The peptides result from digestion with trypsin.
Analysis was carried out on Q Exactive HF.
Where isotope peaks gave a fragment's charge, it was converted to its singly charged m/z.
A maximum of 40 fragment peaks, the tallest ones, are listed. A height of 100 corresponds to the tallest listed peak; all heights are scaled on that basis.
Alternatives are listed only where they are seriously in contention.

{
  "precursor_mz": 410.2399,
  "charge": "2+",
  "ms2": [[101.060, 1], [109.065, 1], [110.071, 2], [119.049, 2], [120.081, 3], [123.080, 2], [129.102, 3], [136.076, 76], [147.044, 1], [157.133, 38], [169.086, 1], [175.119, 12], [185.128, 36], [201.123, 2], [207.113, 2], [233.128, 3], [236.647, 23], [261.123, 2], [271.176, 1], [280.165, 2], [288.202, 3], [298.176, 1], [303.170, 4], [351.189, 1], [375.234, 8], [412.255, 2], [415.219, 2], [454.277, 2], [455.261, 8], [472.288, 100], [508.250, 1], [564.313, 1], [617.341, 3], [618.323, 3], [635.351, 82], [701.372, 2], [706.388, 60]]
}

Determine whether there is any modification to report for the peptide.
No modification to report.

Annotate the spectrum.
y1 +R at 175.119; y2 +L at 288.202; y3 +S at 375.234; y4 +P at 472.288; y4++ at 236.647; y5 +Y at 635.351; y6 +A at 706.388; b2 +IA at 185.128; y2-NH3 at 271.176; y4-H2O at 454.277; y4-NH3 at 455.261; y5-H2O at 617.341; y5-NH3 at 618.323; a2 at 157.133; internal SL at 201.123; internal YP-CO at 233.128; internal YP at 261.123; internal PSL-H2O at 280.165; internal PSL at 298.176; imm(Y) at 136.076

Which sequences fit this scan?
IAYPSLR
Confidence: 0.99
Close rivals: none found

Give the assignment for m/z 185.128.
That peak, m/z 185.128, is b2: the first 2 residues (IA), charge 1+.

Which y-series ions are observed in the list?
y1, y2, y3, y4, y5 and y6.